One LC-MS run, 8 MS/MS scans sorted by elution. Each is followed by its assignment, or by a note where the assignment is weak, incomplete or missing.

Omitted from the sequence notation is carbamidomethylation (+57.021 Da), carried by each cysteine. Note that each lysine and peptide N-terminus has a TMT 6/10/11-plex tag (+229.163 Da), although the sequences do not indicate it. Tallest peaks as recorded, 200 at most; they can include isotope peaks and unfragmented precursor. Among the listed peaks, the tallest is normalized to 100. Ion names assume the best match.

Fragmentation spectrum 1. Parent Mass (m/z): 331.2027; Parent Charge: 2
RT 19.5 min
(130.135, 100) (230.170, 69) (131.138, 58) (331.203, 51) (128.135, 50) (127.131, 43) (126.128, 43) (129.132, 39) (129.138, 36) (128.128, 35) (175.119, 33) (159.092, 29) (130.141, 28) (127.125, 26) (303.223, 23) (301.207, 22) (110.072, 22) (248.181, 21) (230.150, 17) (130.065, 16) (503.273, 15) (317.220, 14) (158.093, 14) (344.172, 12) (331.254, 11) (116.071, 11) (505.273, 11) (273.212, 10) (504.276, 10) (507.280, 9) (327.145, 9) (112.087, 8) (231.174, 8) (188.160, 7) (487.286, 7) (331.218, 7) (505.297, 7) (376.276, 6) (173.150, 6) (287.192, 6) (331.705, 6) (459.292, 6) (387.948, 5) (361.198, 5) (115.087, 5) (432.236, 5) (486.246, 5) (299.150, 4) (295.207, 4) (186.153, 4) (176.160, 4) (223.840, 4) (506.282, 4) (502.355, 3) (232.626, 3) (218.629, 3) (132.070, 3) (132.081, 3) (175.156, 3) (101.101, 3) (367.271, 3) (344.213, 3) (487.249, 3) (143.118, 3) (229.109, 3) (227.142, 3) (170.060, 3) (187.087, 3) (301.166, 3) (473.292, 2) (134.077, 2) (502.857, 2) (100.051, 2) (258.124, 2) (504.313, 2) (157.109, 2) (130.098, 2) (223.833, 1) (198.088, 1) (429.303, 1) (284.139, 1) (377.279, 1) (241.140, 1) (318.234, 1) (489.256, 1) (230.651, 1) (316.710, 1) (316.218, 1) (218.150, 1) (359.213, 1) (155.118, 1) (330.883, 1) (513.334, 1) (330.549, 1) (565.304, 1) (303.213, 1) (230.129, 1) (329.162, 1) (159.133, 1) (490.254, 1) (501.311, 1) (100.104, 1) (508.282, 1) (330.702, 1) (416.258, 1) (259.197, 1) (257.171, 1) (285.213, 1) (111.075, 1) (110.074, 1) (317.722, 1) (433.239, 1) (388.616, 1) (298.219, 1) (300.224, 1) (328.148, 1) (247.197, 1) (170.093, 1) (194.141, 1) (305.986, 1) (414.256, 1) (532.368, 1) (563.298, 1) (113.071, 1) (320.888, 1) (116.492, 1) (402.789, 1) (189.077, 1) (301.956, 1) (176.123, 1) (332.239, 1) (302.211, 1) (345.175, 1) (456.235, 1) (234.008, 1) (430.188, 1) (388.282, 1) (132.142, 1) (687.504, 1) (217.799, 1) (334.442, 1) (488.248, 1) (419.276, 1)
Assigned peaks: none
Suggested sequence: none found

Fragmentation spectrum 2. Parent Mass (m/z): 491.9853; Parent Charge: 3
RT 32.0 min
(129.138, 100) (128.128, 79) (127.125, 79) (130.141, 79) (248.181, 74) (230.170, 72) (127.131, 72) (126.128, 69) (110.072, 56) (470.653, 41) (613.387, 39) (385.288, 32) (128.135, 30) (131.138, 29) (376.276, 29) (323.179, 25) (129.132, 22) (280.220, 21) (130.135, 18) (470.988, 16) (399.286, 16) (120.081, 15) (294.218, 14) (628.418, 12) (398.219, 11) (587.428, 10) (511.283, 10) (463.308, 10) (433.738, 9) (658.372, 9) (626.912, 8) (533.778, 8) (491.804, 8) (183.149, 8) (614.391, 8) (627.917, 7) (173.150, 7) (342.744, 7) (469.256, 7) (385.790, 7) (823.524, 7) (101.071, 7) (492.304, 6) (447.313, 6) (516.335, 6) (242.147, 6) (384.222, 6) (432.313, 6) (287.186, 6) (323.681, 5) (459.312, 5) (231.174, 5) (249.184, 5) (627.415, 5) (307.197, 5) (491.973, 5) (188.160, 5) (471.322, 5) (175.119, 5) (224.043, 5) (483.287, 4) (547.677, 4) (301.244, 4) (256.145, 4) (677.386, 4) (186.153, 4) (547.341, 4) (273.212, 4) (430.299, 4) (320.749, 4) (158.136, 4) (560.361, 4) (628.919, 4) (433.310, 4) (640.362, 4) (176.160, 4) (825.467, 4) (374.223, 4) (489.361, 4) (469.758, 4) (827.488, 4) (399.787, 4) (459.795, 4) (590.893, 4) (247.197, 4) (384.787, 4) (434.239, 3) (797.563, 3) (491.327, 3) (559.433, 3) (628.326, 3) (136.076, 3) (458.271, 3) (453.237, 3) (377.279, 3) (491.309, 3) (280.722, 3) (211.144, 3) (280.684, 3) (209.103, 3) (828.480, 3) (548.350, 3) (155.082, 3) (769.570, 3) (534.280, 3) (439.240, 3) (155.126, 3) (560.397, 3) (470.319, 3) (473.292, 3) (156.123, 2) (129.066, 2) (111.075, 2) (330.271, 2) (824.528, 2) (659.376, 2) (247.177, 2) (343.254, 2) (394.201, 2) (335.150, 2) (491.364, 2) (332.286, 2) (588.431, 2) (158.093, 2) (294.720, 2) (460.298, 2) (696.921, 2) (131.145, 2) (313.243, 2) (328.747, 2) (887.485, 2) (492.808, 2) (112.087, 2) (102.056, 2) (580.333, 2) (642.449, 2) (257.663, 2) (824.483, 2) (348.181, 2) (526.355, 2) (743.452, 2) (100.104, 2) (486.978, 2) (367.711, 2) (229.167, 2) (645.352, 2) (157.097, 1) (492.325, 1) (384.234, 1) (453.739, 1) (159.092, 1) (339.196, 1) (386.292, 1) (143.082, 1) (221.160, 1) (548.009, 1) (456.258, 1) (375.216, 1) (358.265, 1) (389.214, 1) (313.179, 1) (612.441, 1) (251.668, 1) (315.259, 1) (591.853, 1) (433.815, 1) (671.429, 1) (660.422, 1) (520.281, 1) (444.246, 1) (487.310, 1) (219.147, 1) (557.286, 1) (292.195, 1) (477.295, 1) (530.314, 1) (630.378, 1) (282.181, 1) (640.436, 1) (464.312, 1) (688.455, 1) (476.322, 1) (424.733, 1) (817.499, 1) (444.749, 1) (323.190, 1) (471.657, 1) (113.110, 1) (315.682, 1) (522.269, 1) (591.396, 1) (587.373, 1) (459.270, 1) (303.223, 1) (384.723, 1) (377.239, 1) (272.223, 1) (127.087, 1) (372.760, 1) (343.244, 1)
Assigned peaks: 129.14 reporter ion; 128.13 reporter ion; 127.13 reporter ion; 130.14 reporter ion; 230.17 intact tag; 127.13 reporter ion; 126.13 reporter ion; 470.65 prec-CH4SO+++; 613.39 y4-CH4SO+; 128.14 reporter ion; 131.14 reporter ion; 376.28 y1+; 129.13 reporter ion; 130.14 reporter ion; 470.99 prec-CH4SO+++ 13C; 399.29 b3++; 294.22 b1++; 587.43 b1+; 614.39 y4-CH4SO+ 13C; 342.74 b2++; 823.52 y6-CH4SO+; 516.34 y3-CH4SO+; 459.31 y2-CH4SO+; 231.17 intact tag 13C; 307.20 y4-CH4SO++; 471.32 prec-CH4SO+++ 13C2; 677.39 y4+; 399.79 b3++ 13C; 797.56 b3+; 559.43 a1+; 377.28 y1+ 13C; 769.57 a3+; 824.53 y6-CH4SO+ 13C; 659.38 y4-H2O+; 588.43 b1+ 13C; 294.72 b1++ 13C; 131.15 reporter ion; 580.33 y3+; 339.20 y4++; 358.27 y1-H2O+; 476.32 b5++; 471.66 prec-CH4SO+++ 13C3; 343.24 b2++ 13C
Suggested sequence: KPIPGM(ox)K 0.90
Residues whose order the peaks leave open: none

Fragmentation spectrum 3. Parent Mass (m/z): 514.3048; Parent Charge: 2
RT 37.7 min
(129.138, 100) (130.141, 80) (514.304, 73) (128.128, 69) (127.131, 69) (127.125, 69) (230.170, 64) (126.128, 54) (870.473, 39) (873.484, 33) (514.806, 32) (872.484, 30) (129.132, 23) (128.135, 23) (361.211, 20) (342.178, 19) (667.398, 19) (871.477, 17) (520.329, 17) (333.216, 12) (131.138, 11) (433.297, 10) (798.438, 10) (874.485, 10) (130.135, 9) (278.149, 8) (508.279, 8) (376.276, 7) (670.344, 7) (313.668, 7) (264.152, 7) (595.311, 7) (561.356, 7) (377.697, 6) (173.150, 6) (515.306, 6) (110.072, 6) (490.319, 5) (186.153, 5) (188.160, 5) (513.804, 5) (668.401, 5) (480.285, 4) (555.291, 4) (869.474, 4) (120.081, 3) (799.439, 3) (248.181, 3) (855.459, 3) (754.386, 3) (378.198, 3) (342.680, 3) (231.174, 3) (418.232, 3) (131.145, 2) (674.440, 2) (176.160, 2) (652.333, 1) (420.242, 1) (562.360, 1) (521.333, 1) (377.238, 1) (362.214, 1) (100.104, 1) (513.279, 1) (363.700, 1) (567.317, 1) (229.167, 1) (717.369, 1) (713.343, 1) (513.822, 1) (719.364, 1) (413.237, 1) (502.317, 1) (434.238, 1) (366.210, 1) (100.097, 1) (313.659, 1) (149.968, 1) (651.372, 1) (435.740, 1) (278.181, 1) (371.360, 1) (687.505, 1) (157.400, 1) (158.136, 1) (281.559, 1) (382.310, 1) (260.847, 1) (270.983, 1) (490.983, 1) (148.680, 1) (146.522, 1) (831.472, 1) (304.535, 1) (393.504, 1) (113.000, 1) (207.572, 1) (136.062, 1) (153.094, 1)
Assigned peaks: none
Suggested sequence: unidentified
A peptide near this m/z would explain some peaks: MGHAGAIIAGGK, 3+, precursor 514.31. Ions: 376.28 y1+; 418.23 b2+; 433.30 y2+; 490.32 y3+; 555.29 b3+; 561.36 y4+; 674.44 y5+; 754.39 b6+

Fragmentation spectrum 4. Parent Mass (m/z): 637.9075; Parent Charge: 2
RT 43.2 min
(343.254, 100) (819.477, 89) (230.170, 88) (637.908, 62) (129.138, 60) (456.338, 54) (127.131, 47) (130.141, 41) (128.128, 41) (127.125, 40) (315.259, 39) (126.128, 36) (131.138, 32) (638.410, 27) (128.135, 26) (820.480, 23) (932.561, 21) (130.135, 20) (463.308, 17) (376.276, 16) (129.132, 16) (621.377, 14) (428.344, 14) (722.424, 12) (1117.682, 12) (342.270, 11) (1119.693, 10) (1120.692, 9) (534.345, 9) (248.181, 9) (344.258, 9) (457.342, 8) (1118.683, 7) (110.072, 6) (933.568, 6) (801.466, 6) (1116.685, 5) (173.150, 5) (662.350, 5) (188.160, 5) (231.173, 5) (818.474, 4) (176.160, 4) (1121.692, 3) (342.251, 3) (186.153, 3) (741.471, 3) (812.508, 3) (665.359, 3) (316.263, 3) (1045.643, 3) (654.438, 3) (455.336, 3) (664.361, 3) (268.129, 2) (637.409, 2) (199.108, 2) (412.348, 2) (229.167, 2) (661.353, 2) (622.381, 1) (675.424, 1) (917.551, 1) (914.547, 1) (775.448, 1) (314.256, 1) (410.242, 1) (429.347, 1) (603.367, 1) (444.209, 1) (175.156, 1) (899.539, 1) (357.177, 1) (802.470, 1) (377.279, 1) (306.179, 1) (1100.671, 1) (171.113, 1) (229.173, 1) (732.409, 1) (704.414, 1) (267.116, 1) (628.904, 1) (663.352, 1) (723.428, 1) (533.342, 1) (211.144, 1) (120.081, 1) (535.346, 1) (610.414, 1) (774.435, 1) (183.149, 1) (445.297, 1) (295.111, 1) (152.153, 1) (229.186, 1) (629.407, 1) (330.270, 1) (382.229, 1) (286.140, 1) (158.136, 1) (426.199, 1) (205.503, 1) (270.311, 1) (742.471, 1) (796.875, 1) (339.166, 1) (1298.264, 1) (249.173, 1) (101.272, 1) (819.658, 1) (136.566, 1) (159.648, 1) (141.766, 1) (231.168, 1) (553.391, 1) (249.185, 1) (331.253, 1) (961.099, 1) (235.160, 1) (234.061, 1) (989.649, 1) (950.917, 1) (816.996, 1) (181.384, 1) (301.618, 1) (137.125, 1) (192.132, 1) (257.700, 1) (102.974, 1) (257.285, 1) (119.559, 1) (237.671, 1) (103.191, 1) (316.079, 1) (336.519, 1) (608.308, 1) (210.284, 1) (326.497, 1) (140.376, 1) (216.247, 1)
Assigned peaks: 343.25 b1+; 819.48 y6+; 230.17 intact tag; 637.91 prec++; 129.14 reporter ion; 456.34 b2+; 127.13 reporter ion; 130.14 reporter ion; 128.13 reporter ion; 127.13 reporter ion; 315.26 a1+; 126.13 reporter ion; 131.14 reporter ion; 638.41 prec++ 13C; 128.14 reporter ion; 820.48 y6+ 13C; 932.56 y7+; 130.14 reporter ion; 463.31 y2+; 376.28 y1+; 129.13 reporter ion; 621.38 y4+; 428.34 a2+; 722.42 y5+; 534.35 y3+; 344.26 b1+ 13C; 457.34 b2+ 13C; 933.57 y7+ 13C; 801.47 y6-H2O+; 231.17 intact tag 13C; 741.47 b5+; 812.51 b6+; 316.26 a1+ 13C; 654.44 b4+; 268.13 internal PTS-H2O; 199.11 internal PT; 622.38 y4+ 13C; 914.55 y7-H2O+; 410.24 y6++; 429.35 a2+ 13C; 603.37 y4-H2O+; 444.21 internal PTSAS; 899.54 b7+; 357.18 internal PTSA; 802.47 y6-H2O+ 13C; 377.28 y1+ 13C; 171.11 internal PT-CO; 704.41 y5-H2O+; 628.90 prec-H2O++; 723.43 y5+ 13C; 211.14 internal IP; 535.35 y3+ 13C; 183.15 internal IP-CO; 445.30 y2-H2O+; 629.41 prec-H2O++ 13C; 286.14 internal PTS; 742.47 b5+ 13C; 553.39 b3+
Suggested sequence: IIPTSASK 0.99
Residues whose order the peaks leave open: none

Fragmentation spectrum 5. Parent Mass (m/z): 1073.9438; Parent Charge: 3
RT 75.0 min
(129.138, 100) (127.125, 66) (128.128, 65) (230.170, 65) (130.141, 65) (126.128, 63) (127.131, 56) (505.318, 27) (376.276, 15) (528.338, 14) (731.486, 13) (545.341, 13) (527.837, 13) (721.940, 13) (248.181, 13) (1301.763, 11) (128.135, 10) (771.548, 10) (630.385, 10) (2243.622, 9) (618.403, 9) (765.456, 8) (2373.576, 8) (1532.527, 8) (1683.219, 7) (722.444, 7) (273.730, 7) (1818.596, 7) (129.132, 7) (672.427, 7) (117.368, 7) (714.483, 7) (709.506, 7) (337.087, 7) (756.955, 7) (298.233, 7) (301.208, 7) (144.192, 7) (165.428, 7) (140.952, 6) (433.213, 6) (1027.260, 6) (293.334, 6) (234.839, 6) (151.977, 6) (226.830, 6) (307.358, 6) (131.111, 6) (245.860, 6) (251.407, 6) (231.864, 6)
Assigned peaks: none
Suggested sequence: unidentified

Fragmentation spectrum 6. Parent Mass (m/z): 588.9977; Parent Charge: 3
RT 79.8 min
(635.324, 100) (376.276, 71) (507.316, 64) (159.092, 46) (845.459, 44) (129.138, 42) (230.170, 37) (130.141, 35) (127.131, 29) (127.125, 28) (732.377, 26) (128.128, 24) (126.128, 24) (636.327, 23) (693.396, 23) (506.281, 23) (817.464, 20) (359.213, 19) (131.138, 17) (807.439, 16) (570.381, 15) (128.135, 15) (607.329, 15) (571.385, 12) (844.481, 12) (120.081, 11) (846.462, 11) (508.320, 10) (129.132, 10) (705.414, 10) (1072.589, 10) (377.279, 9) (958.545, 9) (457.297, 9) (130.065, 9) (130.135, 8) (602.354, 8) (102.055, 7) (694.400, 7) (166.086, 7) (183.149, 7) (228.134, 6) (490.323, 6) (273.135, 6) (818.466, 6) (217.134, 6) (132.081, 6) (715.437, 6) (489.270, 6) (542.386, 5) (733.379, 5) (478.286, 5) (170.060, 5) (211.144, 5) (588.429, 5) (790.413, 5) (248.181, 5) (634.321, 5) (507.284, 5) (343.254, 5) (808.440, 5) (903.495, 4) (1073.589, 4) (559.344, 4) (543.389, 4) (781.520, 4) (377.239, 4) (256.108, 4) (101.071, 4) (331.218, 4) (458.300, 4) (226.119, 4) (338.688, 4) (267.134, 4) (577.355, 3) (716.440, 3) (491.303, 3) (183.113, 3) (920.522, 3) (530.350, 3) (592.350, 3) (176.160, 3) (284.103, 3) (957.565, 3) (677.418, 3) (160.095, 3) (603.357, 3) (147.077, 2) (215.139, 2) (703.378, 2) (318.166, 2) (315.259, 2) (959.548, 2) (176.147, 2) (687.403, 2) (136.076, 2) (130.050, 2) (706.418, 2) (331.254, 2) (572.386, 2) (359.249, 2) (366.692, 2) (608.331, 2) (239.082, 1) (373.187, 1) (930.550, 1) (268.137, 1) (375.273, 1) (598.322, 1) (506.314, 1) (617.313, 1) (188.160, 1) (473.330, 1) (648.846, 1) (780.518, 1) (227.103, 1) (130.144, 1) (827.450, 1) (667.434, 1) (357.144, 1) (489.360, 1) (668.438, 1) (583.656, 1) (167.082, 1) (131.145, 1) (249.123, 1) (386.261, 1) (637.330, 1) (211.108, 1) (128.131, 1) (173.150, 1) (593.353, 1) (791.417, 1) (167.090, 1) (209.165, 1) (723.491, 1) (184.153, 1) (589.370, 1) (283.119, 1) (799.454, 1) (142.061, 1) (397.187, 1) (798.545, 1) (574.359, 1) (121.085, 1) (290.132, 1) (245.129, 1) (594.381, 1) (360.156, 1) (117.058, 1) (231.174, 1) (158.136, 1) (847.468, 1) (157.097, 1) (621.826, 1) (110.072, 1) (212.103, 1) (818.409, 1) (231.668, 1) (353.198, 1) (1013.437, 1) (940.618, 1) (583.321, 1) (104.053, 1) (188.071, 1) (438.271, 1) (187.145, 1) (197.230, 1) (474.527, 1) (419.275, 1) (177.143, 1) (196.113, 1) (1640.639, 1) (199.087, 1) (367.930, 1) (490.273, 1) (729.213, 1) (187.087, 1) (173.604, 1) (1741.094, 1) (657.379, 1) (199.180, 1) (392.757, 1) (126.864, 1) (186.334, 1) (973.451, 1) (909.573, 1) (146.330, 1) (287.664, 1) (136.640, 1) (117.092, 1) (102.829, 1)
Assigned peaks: 635.32 b3+; 376.28 y1+; 507.32 y2+; 159.09 Imm-W; 845.46 b5+; 129.14 reporter ion; 230.17 intact tag; 130.14 reporter ion; 127.13 reporter ion; 127.13 reporter ion; 732.38 b4+; 128.13 reporter ion; 126.13 reporter ion; 636.33 b3+ 13C; 693.40 y3+; 506.28 b2+; 817.46 a5+; 359.21 b1+; 131.14 reporter ion; 807.44 y4+; 128.14 reporter ion; 607.33 a3+; 120.08 Imm-F; 846.46 b5+ 13C; 508.32 y2+ 13C; 129.13 reporter ion; 1072.59 b7+; 377.28 y1+ 13C; 958.55 b6+; 130.14 reporter ion; 102.06 Imm-E; 694.40 y3+ 13C; 183.15 internal PL-CO; 228.13 internal LN; 818.47 a5+ 13C; 733.38 b4+ 13C; 478.29 a2+; 211.14 internal PL; 790.41 y4-NH3+; 507.28 b2+ 13C; 808.44 y4+ 13C; 903.50 y5-NH3+; 1073.59 b7+ 13C; 331.22 a1+; 338.69 y3-NH3++; 920.52 y5+; 160.10 Imm-W 13C; 959.55 b6+ 13C; 359.25 y1-NH3+; 608.33 a3+ 13C; 930.55 a6+; 617.31 b3-H2O+; 227.10 internal EP; 130.14 reporter ion; 827.45 b5-H2O+; 583.66 prec-NH3+++ 13C; 131.15 reporter ion; 637.33 b3+ 13C2; 128.13 reporter ion; 791.42 y4-NH3+ 13C; 184.15 internal PL-CO 13C; 121.09 Imm-F 13C; 231.17 intact tag 13C; 847.47 b5+ 13C2; 583.32 prec-NH3+++; 104.05 Imm-M; 438.27 internal PLLN
Suggested sequence: EFEPLLNWMK 0.99
Residues whose order the peaks leave open: none

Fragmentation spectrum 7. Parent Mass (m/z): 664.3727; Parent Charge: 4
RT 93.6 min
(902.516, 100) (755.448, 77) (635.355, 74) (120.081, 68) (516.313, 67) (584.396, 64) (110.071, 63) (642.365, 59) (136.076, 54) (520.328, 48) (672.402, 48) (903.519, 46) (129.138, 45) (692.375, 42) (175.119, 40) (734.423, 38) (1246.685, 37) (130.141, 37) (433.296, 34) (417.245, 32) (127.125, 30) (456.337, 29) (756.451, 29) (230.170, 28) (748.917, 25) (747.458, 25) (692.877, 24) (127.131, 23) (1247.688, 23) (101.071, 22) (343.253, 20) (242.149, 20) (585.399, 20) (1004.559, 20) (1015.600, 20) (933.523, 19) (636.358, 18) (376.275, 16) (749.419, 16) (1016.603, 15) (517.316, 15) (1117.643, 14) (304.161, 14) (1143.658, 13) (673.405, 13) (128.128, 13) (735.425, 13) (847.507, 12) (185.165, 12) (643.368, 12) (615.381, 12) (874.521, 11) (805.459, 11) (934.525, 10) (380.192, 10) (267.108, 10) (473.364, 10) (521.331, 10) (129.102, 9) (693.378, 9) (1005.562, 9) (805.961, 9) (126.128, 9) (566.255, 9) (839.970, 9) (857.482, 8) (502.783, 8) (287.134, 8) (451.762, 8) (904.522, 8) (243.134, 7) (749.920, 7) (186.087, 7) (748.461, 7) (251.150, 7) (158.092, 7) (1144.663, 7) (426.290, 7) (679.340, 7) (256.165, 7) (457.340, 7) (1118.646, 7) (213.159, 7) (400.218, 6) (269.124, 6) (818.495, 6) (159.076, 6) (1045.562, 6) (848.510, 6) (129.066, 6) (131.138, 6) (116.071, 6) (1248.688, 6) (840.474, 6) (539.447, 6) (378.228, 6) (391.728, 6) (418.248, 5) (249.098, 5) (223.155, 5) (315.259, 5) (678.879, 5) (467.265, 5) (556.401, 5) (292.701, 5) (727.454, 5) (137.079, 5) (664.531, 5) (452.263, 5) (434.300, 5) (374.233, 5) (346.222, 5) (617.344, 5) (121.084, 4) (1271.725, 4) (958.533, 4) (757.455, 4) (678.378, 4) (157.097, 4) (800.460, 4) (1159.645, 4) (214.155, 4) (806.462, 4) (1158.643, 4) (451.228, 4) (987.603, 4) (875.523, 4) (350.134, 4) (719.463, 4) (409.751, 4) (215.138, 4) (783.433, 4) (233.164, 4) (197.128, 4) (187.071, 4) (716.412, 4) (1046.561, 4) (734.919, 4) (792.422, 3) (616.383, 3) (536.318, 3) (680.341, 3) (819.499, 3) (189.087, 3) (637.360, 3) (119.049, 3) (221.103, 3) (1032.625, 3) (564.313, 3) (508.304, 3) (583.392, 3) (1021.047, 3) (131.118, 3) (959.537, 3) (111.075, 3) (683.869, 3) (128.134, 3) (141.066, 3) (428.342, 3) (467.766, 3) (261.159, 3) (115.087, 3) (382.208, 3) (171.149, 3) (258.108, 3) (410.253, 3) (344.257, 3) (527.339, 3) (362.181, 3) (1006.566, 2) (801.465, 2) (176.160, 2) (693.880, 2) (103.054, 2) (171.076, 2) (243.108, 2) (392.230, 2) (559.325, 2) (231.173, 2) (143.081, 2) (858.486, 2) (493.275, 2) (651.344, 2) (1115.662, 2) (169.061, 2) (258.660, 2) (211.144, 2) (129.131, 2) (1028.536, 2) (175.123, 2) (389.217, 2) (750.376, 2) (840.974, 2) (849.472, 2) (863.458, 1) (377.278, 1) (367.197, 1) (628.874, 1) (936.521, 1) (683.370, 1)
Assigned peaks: 516.31 y4+; 584.40 b3+; 110.07 Imm-H; 136.08 Imm-Y; 672.40 y6+; 129.14 reporter ion; 692.38 b10++; 175.12 y1+; 1246.69 b9+; 130.14 reporter ion; 417.25 y3+; 127.13 reporter ion; 456.34 b2+; 230.17 intact tag; 748.92 b11++; 747.46 b4+; 692.88 b10++ 13C; 127.13 reporter ion; 1247.69 b9+ 13C; 101.07 Imm-Q; 343.25 b1+; 242.15 internal LQ; 585.40 b3+ 13C; 1004.56 b7+; 933.52 b6+; 749.42 b11++ 13C; 517.32 y4+ 13C; 1117.64 b8+; 304.16 y2+; 673.41 y6+ 13C; 128.13 reporter ion; 185.17 internal VL-CO; 615.38 y5+; 805.46 b12++; 934.53 b6+ 13C; 380.19 internal LEH; 267.11 internal EH; 129.10 internal GV-CO; 693.38 b10++ 13C2; 1005.56 b7+ 13C; 805.96 b12++ 13C; 126.13 reporter ion; 839.97 b13-H2O++; 857.48 y8+; 287.13 y2-NH3+; 243.13 internal LE; 749.92 b11++ 13C2; 186.09 internal GQ; 748.46 b4+ 13C; 251.15 internal HL; 158.09 y1-NH3+; 256.17 internal GVV; 457.34 b2+ 13C; 1118.65 b8+ 13C; 213.16 internal VL; 400.22 y3-NH3+; 818.50 b5+; 159.08 internal TG; 1045.56 y10+; 131.14 reporter ion; 1248.69 b9+ 13C2; 840.47 b13-H2O++ 13C; 391.73 y7-H2O++; 418.25 y3+ 13C; 249.10 internal EH-H2O; 223.16 internal HL-CO; 315.26 a1+; 556.40 a3+; 137.08 Imm-Y 13C; 1271.73 y12+; 958.53 y9+; 157.10 internal GV; 800.46 y7+; 1159.65 y11+ 13C; 214.16 internal LQ-CO; 806.46 b12++ 13C2; 1158.64 y11+; 451.23 internal ALEH; 350.13 internal YAD; 719.46 a4+; 215.14 internal LE-CO; 783.43 y7-NH3+; 187.07 internal AD; 1046.56 y10+ 13C; 616.38 y5+ 13C; 819.50 b5+ 13C; 189.09 internal ST; 959.54 y9+ 13C; 111.08 Imm-H 13C; 683.87 b10-NH3++; 128.13 reporter ion; 141.07 internal TG-H2O; 428.34 a2+; 258.11 internal ADA; 344.26 b1+ 13C; 362.18 internal LEH-H2O; 1006.57 b7+ 13C2; 801.47 y7+ 13C; 693.88 b10++ 13C3; 171.08 internal ST-H2O; 243.11 internal GQG; 392.23 y7-H2O++ 13C; 231.17 intact tag 13C; 858.49 y8+ 13C; 493.28 internal LEHL; 258.66 y4++; 129.13 reporter ion; 1028.54 y10-NH3+; 840.97 b13-H2O++ 13C2; 683.37 b10-H2O++
Suggested sequence: LLQYADALEHLLSTGQGVVLER 0.99
Residues whose order the peaks leave open: none

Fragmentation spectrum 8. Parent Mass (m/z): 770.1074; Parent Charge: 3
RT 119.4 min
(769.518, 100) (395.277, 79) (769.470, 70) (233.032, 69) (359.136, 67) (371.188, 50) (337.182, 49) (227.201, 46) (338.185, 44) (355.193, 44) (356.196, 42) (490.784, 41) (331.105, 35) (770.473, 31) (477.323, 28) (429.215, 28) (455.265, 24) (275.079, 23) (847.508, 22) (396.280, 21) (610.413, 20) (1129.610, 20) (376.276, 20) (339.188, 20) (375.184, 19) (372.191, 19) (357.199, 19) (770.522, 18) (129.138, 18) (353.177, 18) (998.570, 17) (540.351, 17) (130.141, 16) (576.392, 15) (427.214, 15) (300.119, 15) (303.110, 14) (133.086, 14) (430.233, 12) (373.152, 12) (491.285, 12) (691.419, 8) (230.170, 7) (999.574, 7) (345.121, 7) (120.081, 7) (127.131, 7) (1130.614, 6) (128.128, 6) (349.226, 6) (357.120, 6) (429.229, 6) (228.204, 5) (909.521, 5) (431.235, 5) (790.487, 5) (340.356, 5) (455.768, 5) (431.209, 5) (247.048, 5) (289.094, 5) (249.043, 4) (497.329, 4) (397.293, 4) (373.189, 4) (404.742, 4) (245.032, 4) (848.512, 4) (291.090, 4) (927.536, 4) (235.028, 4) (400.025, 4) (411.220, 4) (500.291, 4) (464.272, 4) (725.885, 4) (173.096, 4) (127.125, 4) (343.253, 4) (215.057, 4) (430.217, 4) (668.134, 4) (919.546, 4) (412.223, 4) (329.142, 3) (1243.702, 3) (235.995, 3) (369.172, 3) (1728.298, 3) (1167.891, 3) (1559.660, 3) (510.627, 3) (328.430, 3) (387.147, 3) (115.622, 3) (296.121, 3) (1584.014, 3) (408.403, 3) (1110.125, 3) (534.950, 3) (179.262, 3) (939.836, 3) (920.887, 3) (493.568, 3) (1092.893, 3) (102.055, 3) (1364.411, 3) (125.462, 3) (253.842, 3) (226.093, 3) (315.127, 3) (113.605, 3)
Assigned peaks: none
Suggested sequence: no confident match

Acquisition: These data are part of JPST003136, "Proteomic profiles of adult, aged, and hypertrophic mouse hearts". Sample from Mus musculus. The sample: strain: C57BL/6J; material: heart left ventricle. The peptides result from digestion with trypsin. The fragmentation method was HCD, and the measurements were made on Q Exactive.